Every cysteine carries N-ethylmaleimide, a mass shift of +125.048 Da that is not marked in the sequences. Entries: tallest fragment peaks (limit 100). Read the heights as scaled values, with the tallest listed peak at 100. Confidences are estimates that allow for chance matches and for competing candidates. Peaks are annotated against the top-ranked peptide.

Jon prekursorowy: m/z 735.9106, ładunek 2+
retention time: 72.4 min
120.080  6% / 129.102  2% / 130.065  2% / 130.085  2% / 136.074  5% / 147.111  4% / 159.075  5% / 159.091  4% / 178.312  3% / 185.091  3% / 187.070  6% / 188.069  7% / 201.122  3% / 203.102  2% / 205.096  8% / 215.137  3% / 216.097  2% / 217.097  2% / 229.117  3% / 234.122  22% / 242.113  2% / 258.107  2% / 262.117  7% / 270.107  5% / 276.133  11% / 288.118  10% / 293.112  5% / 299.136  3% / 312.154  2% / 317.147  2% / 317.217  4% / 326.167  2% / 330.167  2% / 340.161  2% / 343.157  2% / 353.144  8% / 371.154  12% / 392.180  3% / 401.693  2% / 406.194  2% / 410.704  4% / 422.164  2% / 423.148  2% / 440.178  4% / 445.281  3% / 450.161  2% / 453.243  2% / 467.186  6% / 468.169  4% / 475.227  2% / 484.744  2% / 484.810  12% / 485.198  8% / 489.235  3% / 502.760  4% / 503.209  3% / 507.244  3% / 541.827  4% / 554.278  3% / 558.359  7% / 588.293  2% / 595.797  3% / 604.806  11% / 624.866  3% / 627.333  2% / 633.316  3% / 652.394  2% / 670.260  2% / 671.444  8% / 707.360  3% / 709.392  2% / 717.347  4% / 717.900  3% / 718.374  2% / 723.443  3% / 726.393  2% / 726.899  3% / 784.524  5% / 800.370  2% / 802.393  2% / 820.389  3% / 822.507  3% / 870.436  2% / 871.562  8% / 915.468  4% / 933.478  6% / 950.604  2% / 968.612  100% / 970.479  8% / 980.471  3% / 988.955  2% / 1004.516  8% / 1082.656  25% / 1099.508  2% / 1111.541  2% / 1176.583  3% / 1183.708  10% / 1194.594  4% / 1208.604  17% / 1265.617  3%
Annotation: y1 147.111 | y3 317.217 | y4 445.281 | y5 558.359 | y6 671.444 | y7 784.524 | y8 871.562 | y9 968.612 | y9++ 484.810 | y10 1082.656 | y10++ 541.827 | y11 1183.708 | b2 187.070 | b3 288.118 | b5 503.209 | b8 800.370 | y1-H2O 129.102 | y1-NH3 130.085 | y9-H2O 950.604 | b3-H2O 270.107 | b4-H2O 371.154 | b5-H2O 485.198 | b7-NH3 670.260 | b12-NH3 1208.604 | a2 159.075 | prec-H2O++ 726.899 | internal PS 185.091 | internal SL 201.122 | internal TT 203.102 | internal TN 216.097 | internal NPS 299.136 | internal TTN 317.147
Peptide: DATTNPSLILQAVK
P(correct): 99%
Alternatives: -
Modified residues: none
Chemical formula: C64H111N17O22
Monoisotopic mass: 1469.8090 Da
Precursor error: -1.6 ppm
Explained intensity: 52%
Bonds covered: 11 of 13
Precursor neutral mass: 1469.807 Da
Specificity: one end was not made by the enzyme

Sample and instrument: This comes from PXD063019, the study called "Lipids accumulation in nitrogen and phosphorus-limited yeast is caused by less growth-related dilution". The study covers Yarrowia lipolytica and Rhodotorula toruloides. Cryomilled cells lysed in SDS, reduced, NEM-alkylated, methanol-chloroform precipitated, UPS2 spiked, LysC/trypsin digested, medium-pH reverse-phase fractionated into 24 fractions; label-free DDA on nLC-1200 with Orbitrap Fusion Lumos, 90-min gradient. Sample conditions: strain: IFO0880; material: cells; method: label-free data-dependent acquisition, Orbitrap Fusion Lumos. Protease for the digest: trypsin. Tandem mass spectra were obtained by HCD.